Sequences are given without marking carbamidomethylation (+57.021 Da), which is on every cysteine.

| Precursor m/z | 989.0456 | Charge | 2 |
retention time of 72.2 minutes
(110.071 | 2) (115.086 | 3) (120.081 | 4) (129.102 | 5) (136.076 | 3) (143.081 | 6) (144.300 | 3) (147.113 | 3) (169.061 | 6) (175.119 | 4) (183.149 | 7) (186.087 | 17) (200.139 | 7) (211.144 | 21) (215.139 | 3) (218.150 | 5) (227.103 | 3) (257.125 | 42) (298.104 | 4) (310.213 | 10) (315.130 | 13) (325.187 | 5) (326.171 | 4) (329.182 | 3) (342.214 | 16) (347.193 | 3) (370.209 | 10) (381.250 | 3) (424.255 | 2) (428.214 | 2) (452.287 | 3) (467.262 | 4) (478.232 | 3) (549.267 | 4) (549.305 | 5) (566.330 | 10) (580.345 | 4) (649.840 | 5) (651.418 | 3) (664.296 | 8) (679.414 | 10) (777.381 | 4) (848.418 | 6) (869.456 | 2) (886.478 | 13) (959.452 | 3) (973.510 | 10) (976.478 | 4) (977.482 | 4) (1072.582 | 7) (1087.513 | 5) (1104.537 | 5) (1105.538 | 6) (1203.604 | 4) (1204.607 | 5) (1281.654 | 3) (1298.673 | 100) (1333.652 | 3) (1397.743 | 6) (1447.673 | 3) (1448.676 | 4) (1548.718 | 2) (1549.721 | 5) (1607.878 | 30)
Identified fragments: 175.119 [y1] | 886.478 [y7] | 973.510 [y8] | 1072.582 [y9] | 1298.673 [y11] | 649.840 [y11++] | 1397.743 [y12] | 1607.878 [y14] | 143.081 [b2] | 257.125 [b3] | 370.209 [b4] | 467.262 [b5] | 580.345 [b6] | 679.414 [b7] | 869.456 [y7-NH3] | 1281.654 [y11-NH3] | 115.086 [a2] | 342.214 [a4] | 651.418 [a7] | 183.149 [internal-IP-CO] | 186.087 [internal-AN] | 211.144 [internal-IP] | 227.103 [internal-PE] | 310.213 [internal-PLV] | 325.187 [internal-NIP] | 326.171 [internal-VPE] | 120.081 [F immonium]
Possible peptides: {"AANIPLVPEVSPPQELFR": "99%"}
Formula: C91H145N23O26
Error: +1.8 ppm
Backbone bonds with an ion: 10 of 17
Measured neutral mass: 1976.077 Da

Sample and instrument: Cleavage enzyme: trypsin. The spectra come from Orbitrap Exploris 480, and fragmentation was by HCD.